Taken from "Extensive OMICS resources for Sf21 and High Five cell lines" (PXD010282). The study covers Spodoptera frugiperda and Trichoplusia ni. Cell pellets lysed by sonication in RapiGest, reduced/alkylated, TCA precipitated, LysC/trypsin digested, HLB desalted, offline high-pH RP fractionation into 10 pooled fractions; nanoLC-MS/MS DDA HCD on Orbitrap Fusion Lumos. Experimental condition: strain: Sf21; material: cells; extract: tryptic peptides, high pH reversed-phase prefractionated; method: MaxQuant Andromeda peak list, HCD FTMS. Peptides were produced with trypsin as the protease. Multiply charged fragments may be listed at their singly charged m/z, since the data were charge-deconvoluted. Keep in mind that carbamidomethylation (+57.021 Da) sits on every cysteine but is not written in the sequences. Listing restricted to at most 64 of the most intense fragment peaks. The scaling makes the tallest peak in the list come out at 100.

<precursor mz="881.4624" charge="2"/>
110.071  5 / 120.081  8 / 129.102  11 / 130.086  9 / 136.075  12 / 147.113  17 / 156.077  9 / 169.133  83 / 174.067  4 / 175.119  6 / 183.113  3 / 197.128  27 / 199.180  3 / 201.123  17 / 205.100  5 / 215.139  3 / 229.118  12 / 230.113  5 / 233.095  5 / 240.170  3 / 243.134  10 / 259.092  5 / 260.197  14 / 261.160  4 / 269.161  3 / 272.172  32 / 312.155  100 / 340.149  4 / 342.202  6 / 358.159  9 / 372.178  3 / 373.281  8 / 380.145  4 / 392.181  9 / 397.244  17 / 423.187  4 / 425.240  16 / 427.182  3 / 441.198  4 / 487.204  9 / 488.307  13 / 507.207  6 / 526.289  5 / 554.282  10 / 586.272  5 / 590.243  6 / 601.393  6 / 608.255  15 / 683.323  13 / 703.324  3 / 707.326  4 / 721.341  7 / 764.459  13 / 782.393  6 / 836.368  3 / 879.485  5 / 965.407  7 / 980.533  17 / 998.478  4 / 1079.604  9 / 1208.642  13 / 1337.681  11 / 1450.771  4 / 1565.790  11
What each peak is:
312.155  b3
169.133  a2
197.128  b2
397.244  a4
980.533  y8
201.123  internal-VT
147.113  y1
425.240  b4
260.197  y2
683.323  b6
488.307  y4
1208.642  y10
764.459  y6
229.118  internal-DL
136.075  Imm-Y
1565.790  y13
1337.681  y11
129.102  y1-H2O
554.282  b5
243.134  internal-LE
1079.604  y9
358.159  internal-DLE
487.204  internal-DLEE
392.181  internal-DYL
130.086  y1-NH3
373.281  y3
601.393  y5
782.393  b7
342.202  internal-LDI
507.207  internal-DYLD
879.485  y7
259.092  internal-EE
526.289  a5
380.145  internal-TDY
1450.771  y12
340.149  internal-DLE-H2O
998.478  b9
215.139  internal-LE-CO
372.178  internal-LEE
183.113  internal-VT-H2O
Leading candidate: PVDLEEVTDYLDIIK [0.99]
Modified residues: none; Formula: C80H128N16O28; Monoisotopic mass: 1760.9084 Da; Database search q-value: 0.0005; Neutral mass: 1760.910 Da